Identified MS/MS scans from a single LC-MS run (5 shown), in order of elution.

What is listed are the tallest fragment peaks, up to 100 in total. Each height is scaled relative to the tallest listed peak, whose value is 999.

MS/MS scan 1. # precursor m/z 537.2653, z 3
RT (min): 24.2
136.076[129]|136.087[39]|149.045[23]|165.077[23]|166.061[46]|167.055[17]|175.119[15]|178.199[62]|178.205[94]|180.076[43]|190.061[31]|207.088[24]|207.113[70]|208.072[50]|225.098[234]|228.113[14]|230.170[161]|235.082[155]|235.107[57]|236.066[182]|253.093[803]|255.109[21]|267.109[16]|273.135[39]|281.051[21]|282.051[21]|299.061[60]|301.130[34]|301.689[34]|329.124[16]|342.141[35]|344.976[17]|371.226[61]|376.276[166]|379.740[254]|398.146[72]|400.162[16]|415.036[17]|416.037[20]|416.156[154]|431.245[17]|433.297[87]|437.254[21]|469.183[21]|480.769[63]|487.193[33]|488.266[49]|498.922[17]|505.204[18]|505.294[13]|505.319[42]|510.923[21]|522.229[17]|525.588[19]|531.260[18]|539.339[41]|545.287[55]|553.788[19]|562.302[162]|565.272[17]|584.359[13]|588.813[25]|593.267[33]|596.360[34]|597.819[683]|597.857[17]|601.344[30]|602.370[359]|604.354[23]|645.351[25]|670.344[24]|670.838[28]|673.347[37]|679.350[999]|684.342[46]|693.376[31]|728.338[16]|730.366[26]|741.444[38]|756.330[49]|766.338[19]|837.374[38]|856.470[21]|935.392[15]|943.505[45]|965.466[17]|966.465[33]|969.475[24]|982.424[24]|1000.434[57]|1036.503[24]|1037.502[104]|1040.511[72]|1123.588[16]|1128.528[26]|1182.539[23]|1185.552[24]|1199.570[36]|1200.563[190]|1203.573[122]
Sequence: DHYAYSDRPEK(tmt)
Reliability: very high
Backbone bonds with an ion: 10 of 10 | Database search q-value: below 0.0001 | From protein: Protein transport protein Sec16A (Sec16a, E9QAT4) | Position in protein: 1318-1328 | Taxon: Mus musculus
Peak labels: 376.276 is y1; 505.319 is y2; 602.370 is y3; 301.689 is y3++; 379.740 is y4++; 437.254 is y5++; 480.769 is y6++; 1123.588 is y7; 562.302 is y7++; 597.819 is y8++; 679.350 is y9++; 498.922 is y10+++; 253.093 is b2; 416.156 is b3; 487.193 is b4; 584.359 is y3-H2O; 741.444 is y4-NH3; 371.226 is y4-NH3++; 856.470 is y5-NH3; 943.505 is y6-NH3; 553.788 is y7-NH3++; 588.813 is y8-H2O++; 670.344 is y9-H2O++; 670.838 is y9-NH3++; 235.082 is b2-H2O; 398.146 is b3-H2O; 469.183 is b4-H2O; 225.098 is a2; 531.260 is prec-H2O+++; 207.113 is int(YA-CO); 235.107 is int(YA); 273.135 is int(HY-CO); 301.130 is int(HY); 522.229 is int(YSDR); 136.076 is imm Y; 230.170 is tag ion

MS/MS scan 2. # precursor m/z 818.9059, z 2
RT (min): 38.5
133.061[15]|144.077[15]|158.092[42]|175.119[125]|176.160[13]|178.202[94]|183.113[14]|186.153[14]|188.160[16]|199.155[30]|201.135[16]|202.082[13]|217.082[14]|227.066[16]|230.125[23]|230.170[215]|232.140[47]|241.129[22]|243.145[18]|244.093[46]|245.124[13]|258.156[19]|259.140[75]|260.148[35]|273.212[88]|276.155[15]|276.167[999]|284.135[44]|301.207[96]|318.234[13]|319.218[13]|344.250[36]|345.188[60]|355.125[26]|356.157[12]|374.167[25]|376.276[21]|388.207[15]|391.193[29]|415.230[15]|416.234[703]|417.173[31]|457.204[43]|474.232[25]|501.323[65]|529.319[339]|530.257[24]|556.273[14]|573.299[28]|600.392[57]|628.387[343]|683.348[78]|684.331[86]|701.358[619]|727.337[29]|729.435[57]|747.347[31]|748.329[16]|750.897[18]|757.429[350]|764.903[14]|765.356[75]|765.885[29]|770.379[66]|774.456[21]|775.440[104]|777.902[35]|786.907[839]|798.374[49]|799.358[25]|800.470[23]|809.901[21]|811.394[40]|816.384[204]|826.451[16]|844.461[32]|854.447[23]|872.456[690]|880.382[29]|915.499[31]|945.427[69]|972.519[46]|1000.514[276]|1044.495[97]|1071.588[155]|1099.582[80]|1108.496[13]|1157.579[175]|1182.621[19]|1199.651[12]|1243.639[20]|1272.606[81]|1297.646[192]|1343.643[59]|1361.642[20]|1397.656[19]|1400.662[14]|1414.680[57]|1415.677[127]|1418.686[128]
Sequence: (tmt)-ADIVEN(deam)QVM(ox)DTR
Reliability: very high
Backbone bonds with an ion: 11 of 11 | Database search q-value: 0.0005 | From protein: Glutathione S-transferase Mu 1 (Gstm1, P10649) | Position in protein: 97-108 | Taxon: Mus musculus
Peak labels: 175.119 is y1; 276.167 is y2; 391.193 is y3; 765.356 is y6; 880.382 is y7; 1108.496 is y9; 301.207 is b1; 416.234 is b2; 529.319 is b3; 628.387 is b4; 757.429 is b5; 872.456 is b6; 1000.514 is b7; 1099.582 is b8; 1361.642 is b10; 158.092 is y1-NH3; 258.156 is y2-H2O; 259.140 is y2-NH3; 374.167 is y3-NH3; 474.232 is y4-CH4SO; 573.299 is y5-CH4SO; 701.358 is y6-CH4SO; 747.347 is y6-H2O; 748.329 is y6-NH3; 816.384 is y7-CH4SO; 945.427 is y8-CH4SO; 1044.495 is y9-CH4SO; 1157.579 is y10-CH4SO; 1272.606 is y11-CH4SO; 854.447 is b6-H2O; 1182.621 is b9-CH4SO; 1297.646 is b10-CH4SO; 1343.643 is b10-H2O; 273.212 is a1; 501.323 is a3; 600.392 is a4; 729.435 is a5; 844.461 is a6; 972.519 is a7; 1071.588 is a8; 786.907 is prec-CH4SO++; 809.901 is prec-H2O++; 217.082 is int(DT); 244.093 is int(N(deam)Q); 230.170 is tag ion

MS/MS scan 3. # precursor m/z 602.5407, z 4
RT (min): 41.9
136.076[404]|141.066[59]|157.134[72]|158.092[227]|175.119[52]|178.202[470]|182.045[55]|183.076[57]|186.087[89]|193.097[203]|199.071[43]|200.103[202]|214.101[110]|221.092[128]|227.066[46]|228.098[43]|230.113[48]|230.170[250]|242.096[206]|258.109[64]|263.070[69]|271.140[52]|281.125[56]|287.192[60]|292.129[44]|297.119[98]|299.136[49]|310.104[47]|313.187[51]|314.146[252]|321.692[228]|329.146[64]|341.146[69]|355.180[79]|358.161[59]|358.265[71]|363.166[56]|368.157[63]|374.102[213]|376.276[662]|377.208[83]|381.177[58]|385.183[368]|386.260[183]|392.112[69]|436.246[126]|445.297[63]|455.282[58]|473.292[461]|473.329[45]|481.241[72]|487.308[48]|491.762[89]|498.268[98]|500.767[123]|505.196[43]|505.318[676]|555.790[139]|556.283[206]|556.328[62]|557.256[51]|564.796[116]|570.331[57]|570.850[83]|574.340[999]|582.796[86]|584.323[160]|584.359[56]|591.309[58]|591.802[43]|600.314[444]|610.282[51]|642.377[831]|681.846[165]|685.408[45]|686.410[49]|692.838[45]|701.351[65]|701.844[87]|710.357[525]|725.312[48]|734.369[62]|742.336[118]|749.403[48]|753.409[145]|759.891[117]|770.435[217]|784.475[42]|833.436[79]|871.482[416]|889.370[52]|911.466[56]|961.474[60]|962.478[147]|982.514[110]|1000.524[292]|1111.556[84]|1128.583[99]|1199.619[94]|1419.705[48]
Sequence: NAQAIEDM(ox)VGYAQETQHEK(tmt)
Reliability: very high
Backbone bonds with an ion: 16 of 18 | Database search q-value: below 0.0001 | From protein: 26S proteasome non-ATPase regulatory subunit 1 (Psmd1, Q3TXS7) | Position in protein: 525-543 | Taxon: Mus musculus
Peak labels: 376.276 is y1; 505.318 is y2; 642.377 is y3; 321.692 is y3++; 770.435 is y4; 871.482 is y5; 436.246 is y5++; 1000.524 is y6; 500.767 is y6++; 1128.583 is y7; 564.796 is y7++; 1199.619 is y8; 600.314 is y8++; 681.846 is y9++; 1419.705 is y10; 710.357 is y10++; 759.891 is y11++; 186.087 is b2; 314.146 is b3; 385.183 is b4; 498.268 is b5; 742.336 is b7; 889.370 is b8; 358.265 is y1-H2O; 487.308 is y2-H2O; 753.409 is y4-NH3; 377.208 is y4-NH3++; 982.514 is y6-H2O; 491.762 is y6-H2O++; 1111.556 is y7-NH3; 555.790 is y7-H2O++; 556.283 is y7-NH3++; 591.309 is y8-H2O++; 591.802 is y8-NH3++; 701.351 is y10-H2O++; 701.844 is y10-NH3++; 297.119 is b3-NH3; 368.157 is b4-NH3; 481.241 is b5-NH3; 610.282 is b6-NH3; 725.312 is b7-NH3; 158.092 is a2; 193.097 is int(GY-CO); 200.103 is int(AQ); 221.092 is int(GY); 230.113 is int(TQ); 258.109 is int(QE); 263.070 is int(DM(ox)); 271.140 is int(AQA); 292.129 is int(GYA); 313.187 is int(QAI); 329.146 is int(AQE); 358.161 is int(IED); 363.166 is int(YAQ); 374.102 is int(EDM(ox)-H2O); 392.112 is int(EDM(ox)); 505.196 is int(IEDM(ox)); 136.076 is imm Y; 230.170 is tag ion

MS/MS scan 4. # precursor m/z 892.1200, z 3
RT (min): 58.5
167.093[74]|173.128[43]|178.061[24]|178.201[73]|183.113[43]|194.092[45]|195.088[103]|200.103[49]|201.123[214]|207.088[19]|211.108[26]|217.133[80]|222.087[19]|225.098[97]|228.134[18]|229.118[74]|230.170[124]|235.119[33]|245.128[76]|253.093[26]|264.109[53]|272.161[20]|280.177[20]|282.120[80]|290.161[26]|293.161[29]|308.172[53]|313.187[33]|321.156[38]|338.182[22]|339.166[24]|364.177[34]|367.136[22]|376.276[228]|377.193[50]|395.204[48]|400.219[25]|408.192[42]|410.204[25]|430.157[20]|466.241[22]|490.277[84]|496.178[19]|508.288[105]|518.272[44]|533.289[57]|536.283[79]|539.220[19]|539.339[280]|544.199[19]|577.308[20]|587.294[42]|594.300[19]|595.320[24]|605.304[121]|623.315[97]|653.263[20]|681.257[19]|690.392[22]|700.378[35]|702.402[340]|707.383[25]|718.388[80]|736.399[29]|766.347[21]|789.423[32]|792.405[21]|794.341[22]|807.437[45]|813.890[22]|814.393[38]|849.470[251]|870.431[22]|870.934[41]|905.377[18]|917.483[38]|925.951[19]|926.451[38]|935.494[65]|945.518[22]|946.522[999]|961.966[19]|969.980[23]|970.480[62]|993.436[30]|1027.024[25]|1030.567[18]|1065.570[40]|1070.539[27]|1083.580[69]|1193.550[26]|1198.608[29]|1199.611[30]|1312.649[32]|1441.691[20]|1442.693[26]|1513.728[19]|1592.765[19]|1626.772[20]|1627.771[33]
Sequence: EVLGHSIAQLNAENDHPFYYK(tmt)
Reliability: very high
Backbone bonds with an ion: 16 of 20 | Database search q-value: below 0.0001 | From protein: Kininogen-1 (Kng1, O08677) | Position in protein: 279-299 | Taxon: Mus musculus
Peak labels: 376.276 is y1; 539.339 is y2; 702.402 is y3; 849.470 is y4; 946.522 is y5; 1083.580 is y6; 1198.608 is y7; 1312.649 is y8; 1441.691 is y9; 1626.772 is y11; 813.890 is y11++; 870.431 is y12++; 969.980 is y14++; 229.118 is b2; 536.283 is b5; 623.315 is b6; 736.399 is b7; 807.437 is b8; 935.494 is b9; 925.951 is y13-NH3++; 211.108 is b2-H2O; 518.272 is b5-H2O; 605.304 is b6-H2O; 718.388 is b7-H2O; 789.423 is b8-H2O; 917.483 is b9-H2O; 1030.567 is b10-H2O; 201.123 is a2; 508.288 is a5; 595.320 is a6; 167.093 is int(GH-CO); 195.088 is int(GH); 200.103 is int(AQ); 207.088 is int(HS-H2O); 217.133 is int(PF-CO); 225.098 is int(HS); 228.134 is int(LN); 235.119 is int(HP); 245.128 is int(PF); 253.093 is int(DH); 264.109 is int(GHS-H2O); 272.161 is int(SIA); 282.120 is int(GHS); 308.172 is int(LGH); 313.187 is int(IAQ); 338.182 is int(HSI); 367.136 is int(NDH); 395.204 is int(LGHS); 400.219 is int(SIAQ); 408.192 is int(PFY); 430.157 is int(AEND); 496.178 is int(ENDH); 230.170 is tag ion; 814.393 is y11++ M+1; 870.934 is y12++ M+1; 926.451 is y13-NH3++ M+1; 1199.611 is y7 M+1; 1442.693 is y9 M+1; 1627.771 is y11 M+1

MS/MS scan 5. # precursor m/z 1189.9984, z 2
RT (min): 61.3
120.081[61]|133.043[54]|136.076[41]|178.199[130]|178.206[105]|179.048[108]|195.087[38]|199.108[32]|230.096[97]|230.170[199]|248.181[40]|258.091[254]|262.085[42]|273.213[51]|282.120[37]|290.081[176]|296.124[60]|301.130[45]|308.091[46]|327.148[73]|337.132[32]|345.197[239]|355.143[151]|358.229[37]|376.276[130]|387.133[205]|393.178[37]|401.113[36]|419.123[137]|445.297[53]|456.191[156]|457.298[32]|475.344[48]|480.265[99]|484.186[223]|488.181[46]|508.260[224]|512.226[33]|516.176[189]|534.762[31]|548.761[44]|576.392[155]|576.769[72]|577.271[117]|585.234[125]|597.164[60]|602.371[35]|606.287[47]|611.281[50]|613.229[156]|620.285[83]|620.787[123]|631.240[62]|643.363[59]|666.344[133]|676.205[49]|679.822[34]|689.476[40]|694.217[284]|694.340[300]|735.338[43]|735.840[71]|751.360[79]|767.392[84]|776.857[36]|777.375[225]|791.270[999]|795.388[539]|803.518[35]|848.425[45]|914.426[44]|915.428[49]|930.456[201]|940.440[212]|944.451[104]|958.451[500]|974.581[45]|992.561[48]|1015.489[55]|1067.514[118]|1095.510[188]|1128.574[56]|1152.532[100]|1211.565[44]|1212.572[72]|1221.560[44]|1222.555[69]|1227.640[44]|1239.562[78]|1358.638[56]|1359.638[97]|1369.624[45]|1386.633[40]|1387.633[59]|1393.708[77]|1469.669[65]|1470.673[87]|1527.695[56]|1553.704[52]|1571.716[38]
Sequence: (tmt)-DYWTYHGSFTTPPC(cam)EEC(cam)
Reliability: very high
Backbone bonds with an ion: 14 of 16 | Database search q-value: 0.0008 | From protein: Carbonic anhydrase 3 (Ca3, P16015) | Position in protein: 189-205 | Taxon: Mus musculus
Peak labels: 179.048 is y1; 308.091 is y2; 597.164 is y4; 694.217 is y5; 791.270 is y6; 345.197 is b1; 508.260 is b2; 694.340 is b3; 795.388 is b4; 958.451 is b5; 1095.510 is b6; 1152.532 is b7; 1239.562 is b8; 620.285 is b8++; 1386.633 is b9; 290.081 is y2-H2O; 419.123 is y3-H2O; 676.205 is y5-H2O; 777.375 is b4-H2O; 940.440 is b5-H2O; 1221.560 is b8-H2O; 611.281 is b8-H2O++; 1469.669 is b10-H2O; 735.338 is b10-H2O++; 480.265 is a2; 666.344 is a3; 767.392 is a4; 930.456 is a5; 1067.514 is a6; 1211.565 is a8; 1358.638 is a9; 195.087 is int(HG); 199.108 is int(TP); 230.096 is int(PC(cam)-CO); 258.091 is int(PC(cam)); 282.120 is int(HGS); 301.130 is int(YH); 355.143 is int(PPC(cam)); 387.133 is int(PC(cam)E); 393.178 is int(GSFT); 456.191 is int(TPPC(cam)); 484.186 is int(PPC(cam)E); 516.176 is int(PC(cam)EE); 613.229 is int(PPC(cam)EE); 120.081 is imm F; 133.043 is imm C(cam); 136.076 is imm Y; 230.170 is tag ion; 620.787 is b8++ M+1; 735.840 is b10-H2O++ M+1; 1387.633 is b9 M+1; 1470.673 is b10-H2O M+1

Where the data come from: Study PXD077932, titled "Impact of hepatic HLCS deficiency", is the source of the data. The specimen is from Mus musculus. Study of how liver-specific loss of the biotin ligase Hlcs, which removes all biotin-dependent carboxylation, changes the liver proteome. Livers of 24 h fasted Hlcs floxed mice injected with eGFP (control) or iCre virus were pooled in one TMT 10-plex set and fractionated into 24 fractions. Protein cleavage by trypsin. Measured on Orbitrap Fusion Lumos (HCD).